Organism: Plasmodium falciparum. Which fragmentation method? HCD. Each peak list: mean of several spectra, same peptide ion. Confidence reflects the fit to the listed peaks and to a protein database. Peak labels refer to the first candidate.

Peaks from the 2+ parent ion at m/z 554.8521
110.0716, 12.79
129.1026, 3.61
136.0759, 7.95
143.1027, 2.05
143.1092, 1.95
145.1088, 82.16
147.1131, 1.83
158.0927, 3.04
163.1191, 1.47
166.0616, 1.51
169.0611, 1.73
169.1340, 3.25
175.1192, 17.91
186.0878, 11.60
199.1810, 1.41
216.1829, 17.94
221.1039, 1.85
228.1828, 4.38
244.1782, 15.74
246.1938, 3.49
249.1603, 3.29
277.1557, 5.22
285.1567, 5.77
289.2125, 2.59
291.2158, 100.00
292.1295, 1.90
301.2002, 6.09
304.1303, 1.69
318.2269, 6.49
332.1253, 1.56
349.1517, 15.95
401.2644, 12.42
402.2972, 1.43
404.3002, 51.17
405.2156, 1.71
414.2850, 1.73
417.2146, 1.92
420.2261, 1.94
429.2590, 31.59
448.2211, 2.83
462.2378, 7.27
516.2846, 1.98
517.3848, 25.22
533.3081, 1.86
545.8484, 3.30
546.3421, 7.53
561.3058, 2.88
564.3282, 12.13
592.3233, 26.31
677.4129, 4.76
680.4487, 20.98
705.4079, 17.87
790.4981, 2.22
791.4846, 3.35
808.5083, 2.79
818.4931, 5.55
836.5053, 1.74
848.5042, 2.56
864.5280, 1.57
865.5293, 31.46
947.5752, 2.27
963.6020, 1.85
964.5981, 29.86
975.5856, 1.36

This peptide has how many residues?
The peptide has 7 residues.

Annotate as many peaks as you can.
136.0759: imm(Y), 145.1088: whole tag, 158.0927: GQ-CO internal, 186.0878: GQ internal, 216.1829: a1, 244.1782: b1, 249.1603: YL-CO internal, 277.1557: YL internal, 291.2158: y1, 292.1295: QY internal, 301.2002: b2, 349.1517: GQY internal, 401.2644: a3, 404.3002: y2, 405.2156: QYL internal, 429.2590: b3, 462.2378: GQYL internal, 517.3848: y3, 545.8484: parent-H2O(2+), 546.3421: parent-NH3(2+), 564.3282: a4, 592.3233: b4, 677.4129: a5, 680.4487: y4, 705.4079: b5, 790.4981: a6, 791.4846: y5-NH3, 808.5083: y5, 818.4931: b6, 848.5042: y6-NH3, 865.5293: y6

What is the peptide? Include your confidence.
1. [iTRAQ4plex]-VGQYLIK[iTRAQ4plex]: 99%